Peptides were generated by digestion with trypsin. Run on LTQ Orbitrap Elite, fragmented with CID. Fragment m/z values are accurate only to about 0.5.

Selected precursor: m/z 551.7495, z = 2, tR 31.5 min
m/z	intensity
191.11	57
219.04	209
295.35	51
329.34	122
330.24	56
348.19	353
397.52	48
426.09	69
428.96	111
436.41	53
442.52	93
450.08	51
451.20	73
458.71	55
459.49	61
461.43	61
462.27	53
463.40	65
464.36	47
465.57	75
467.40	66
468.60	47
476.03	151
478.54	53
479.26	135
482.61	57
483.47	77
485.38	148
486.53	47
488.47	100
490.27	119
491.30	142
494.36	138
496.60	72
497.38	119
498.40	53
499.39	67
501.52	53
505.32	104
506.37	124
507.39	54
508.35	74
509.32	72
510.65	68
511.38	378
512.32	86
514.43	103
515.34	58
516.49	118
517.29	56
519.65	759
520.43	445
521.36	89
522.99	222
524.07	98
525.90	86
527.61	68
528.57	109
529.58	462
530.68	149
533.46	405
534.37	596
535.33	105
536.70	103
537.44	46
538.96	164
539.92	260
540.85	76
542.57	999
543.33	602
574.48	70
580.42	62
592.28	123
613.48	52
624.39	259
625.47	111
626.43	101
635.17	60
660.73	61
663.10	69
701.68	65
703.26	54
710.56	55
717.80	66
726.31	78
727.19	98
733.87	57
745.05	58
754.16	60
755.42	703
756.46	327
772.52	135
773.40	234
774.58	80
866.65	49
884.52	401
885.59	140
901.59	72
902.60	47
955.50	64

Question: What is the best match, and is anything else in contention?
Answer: M(ox)AEMLYNSK - 99%

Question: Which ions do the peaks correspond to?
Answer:
  542.57 precursor-H2O++
  755.42 y6
  884.52 y7
  511.38 y4
  348.19 b3 or y3
  756.46 y6 isotope
  624.39 y5
  219.04 b2
  885.59 y7 isotope
  479.26 b4
  592.28 b5
  625.47 y5 isotope
  512.32 y4 isotope
  451.20 a4
  955.50 y8
  191.11 a2

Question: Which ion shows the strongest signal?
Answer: At m/z 542.57: precursor-H2O++, corresponding to the whole peptide after loss of water.